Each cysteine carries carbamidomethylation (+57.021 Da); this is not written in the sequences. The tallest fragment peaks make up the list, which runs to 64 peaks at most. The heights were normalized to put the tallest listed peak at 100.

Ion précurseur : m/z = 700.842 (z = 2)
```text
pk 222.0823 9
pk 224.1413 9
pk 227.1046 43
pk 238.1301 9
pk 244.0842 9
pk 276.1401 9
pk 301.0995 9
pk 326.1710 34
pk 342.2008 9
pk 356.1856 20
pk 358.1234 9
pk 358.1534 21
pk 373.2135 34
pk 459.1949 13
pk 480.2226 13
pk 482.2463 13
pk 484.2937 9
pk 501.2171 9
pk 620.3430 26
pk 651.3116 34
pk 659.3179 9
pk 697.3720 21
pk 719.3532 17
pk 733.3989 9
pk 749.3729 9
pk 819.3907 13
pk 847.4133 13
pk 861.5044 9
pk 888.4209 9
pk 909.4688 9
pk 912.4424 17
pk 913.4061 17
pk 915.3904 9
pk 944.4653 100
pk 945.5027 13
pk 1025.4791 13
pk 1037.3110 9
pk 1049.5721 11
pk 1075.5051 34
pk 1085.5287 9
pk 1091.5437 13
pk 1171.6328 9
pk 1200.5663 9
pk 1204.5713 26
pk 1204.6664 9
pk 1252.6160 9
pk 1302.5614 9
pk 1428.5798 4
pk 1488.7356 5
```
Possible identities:
* VPEMPEMTLPEK, near certain, 99%
Modifications: none; Formula: C61H101N13O20S2; Theoretical neutral mass: 1399.6727 Da; Cleavages seen: 7 of 11; Residues whose order the peaks leave open: E6-T8, P10-K12
Fragment matches:
m/z 944.4653: y_8
m/z 373.2135: y_3
m/z 651.3116: y_11(2+)
m/z 1075.5051: y_9
m/z 326.1710: b_3
m/z 1204.5713: y_10
m/z 356.1856: y_3-17
m/z 847.4133: y_7
m/z 915.3904: b_8

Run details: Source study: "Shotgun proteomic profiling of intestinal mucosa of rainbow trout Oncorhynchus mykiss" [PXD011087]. In terms of species, the sample is from Oncorhynchus mykiss. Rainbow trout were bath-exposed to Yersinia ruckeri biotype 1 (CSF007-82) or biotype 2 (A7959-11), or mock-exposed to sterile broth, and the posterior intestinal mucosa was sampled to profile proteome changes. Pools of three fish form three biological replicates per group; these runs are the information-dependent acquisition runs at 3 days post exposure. Experimental condition: material: posterior intestinal mucosa; treatment: mock exposure (sterile tryptic soya broth); time: 3 days post exposure; extract: FASP tryptic digest. The digesting enzyme was trypsin. The peptides were measured on TripleTOF 5600.